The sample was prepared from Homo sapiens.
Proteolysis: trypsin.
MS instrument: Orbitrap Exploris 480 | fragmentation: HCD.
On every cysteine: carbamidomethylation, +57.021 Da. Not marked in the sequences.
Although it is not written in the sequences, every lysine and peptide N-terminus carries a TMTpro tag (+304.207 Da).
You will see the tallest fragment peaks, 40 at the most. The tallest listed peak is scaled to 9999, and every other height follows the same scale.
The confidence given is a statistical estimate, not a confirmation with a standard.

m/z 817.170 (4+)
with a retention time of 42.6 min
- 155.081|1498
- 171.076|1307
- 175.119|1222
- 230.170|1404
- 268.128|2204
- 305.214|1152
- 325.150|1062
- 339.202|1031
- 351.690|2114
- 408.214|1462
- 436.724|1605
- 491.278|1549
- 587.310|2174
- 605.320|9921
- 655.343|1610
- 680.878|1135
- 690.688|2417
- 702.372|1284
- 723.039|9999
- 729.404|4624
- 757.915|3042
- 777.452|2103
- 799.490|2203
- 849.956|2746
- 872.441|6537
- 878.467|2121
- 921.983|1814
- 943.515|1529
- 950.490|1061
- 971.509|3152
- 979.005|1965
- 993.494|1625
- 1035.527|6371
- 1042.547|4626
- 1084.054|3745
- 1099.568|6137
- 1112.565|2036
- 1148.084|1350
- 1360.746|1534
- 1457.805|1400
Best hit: GEGGPP(+15.99)GVAGPP(+15.99)GGSGP(+15.99)AGPP(+15.99)GP(+15.99)QGVKGER (0.75)
Neutral mass: 3264.651 Da
Fragment annotation:
* 155.081 = internal GP
* 171.076 = internal P(+15.99)G
* 175.119 = y1
* 268.128 = internal GPP(+15.99)
* 305.214 = tag ion
* 325.150 = internal GGPP(+15.99)
* 491.278 = b2
* 587.310 = b4-H2O
* 605.320 = b4
* 680.878 = y10++
* 690.688 = y19+++
* 702.372 = b5
* 723.039 = y20+++
* 729.404 = y11++
* 757.915 = y12++
* 849.956 = y14++
* 872.441 = b7
* 878.467 = y15++
* 921.983 = y16++
* 943.515 = a8
* 950.490 = y17++
* 971.509 = b8
* 979.005 = y18++
* 1035.527 = y19++
* 1042.547 = b9
* 1084.054 = y20++
* 1099.568 = b10
* 1112.565 = y21++
* 1148.084 = y22++
* 1360.746 = y10
* 1457.805 = y11